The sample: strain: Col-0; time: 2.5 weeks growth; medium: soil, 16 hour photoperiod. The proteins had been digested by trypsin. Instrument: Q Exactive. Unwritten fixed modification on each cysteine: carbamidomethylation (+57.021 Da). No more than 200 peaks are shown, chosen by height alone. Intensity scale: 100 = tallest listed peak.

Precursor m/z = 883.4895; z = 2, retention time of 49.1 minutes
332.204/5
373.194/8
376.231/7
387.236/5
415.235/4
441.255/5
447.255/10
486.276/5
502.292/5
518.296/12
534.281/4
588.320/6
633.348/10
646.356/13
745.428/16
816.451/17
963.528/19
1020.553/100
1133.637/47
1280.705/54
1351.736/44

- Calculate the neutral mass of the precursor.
  Neutral mass: 1764.964 Da; formula: (m/z − 1.00728) × 2.

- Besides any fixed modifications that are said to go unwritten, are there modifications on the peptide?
  None to report.

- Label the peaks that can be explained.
  int. AMVA: 373.194
b4: 415.235
y5: 447.255
b5: 486.276
y6: 518.296
b6: 633.348
y7: 646.356
y8: 745.428
y9: 816.451
y10: 963.528
y11: 1020.553
y12: 1133.637
y13: 1280.705
y14: 1351.736

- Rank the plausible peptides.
  LAMVAFLGFAVQAAATGK
ID confidence: 99%

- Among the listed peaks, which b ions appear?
  b4, b5 and b6.

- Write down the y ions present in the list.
  y5, y6, y7, y8, y9, y10, y11, y12, y13 and y14.

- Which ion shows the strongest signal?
  The annotation at m/z 1020.553 is y11, which stands for the last 11 residues (GFAVQAAATGK), charge 1+.

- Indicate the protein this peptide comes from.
  Chlorophyll a-b binding protein CP29.1, chloroplastic (LHCB4.1, Q07473), residues 248 to 265; the same sequence is also encoded elsewhere (other genes: 1).